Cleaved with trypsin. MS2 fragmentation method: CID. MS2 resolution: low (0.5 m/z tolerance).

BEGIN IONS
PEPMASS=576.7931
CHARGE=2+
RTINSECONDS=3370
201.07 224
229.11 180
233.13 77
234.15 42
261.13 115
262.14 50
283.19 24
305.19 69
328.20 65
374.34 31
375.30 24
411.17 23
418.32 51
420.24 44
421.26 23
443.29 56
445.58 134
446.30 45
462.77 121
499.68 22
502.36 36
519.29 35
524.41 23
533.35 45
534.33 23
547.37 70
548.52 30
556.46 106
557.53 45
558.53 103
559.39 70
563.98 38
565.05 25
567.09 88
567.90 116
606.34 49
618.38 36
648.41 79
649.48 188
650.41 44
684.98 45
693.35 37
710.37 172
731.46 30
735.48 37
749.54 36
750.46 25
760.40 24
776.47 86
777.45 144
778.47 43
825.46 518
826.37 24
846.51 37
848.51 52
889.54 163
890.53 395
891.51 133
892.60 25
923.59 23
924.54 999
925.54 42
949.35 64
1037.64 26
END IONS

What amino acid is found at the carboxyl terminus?
Lysine, K.

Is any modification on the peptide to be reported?
Negative.

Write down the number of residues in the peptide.
It contains 10 residues.

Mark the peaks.
| m/z | ion |
|---|---|
| 305.19 | y3 |
| 418.32 | y4 |
| 547.37 | y5 |
| 710.37 | y6 |
| 825.46 | y7 |
| 924.54 | y8 |
| 462.77 | y8 2+ |
| 1037.64 | y9 |
| 519.29 | y9 2+ |
| 229.11 | b2 |
| 328.20 | b3 |
| 443.29 | b4 |
| 606.34 | b5 |
| 735.48 | b6 |
| 848.51 | b7 |
| 693.35 | y6-NH3 |
| 201.07 | a2 |
| 567.90 | prec-H2O 2+ |
| 548.52 | y5 13C |
| 826.37 | y7 13C |
| 925.54 | y8 13C |

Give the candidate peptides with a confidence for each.
1. DIVDYELTGK: 99%